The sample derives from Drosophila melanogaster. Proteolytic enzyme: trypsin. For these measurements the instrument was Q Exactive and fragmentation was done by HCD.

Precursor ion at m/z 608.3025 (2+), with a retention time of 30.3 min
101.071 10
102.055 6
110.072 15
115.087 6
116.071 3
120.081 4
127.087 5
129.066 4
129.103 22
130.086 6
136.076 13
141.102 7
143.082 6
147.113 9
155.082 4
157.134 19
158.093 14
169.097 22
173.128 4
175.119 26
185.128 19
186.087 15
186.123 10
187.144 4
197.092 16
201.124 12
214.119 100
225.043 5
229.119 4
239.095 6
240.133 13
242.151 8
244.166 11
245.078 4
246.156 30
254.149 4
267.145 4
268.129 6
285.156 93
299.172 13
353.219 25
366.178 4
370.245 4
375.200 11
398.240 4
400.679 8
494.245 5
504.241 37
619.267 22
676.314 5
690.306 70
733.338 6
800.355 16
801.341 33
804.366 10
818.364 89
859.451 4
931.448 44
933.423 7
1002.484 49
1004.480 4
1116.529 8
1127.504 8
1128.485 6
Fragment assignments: y1 175.119; y2 246.156; y3 375.200; y4 504.241; y5 619.267; y6 690.306; y7 818.364; y8 931.448; y9 1002.484; y10 1116.529; b2 214.119; b3 285.156; b4 398.240; y1-NH3 158.093; y7-H2O 800.355; y7-NH3 801.341; y7-H2O(2+) 400.679; b2-NH3 197.092; b3-H2O 267.145; b3-NH3 268.129; a2 186.123; a4 370.245; AL-CO internal 157.134; AL internal 185.128; NA internal 186.087; LQ internal 242.151; DE internal 245.078; NAL internal 299.172; imm Q 101.071; imm E 102.055
Sequence: VNALQADEEAR
Probability correct: 99%
PTMs: none; Formula: C49H82N16O20; Calculated monoisotopic mass: 1214.5891 Da; Precursor error: +1.1 ppm; Cleavages seen: 10 of 10; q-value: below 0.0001; From protein: Transcription initiation factor TFIID subunit 2 (Taf2, Q24325); Residues: 1091-1101; Neutral mass: 1214.590 Da; Stretches of unproven order: none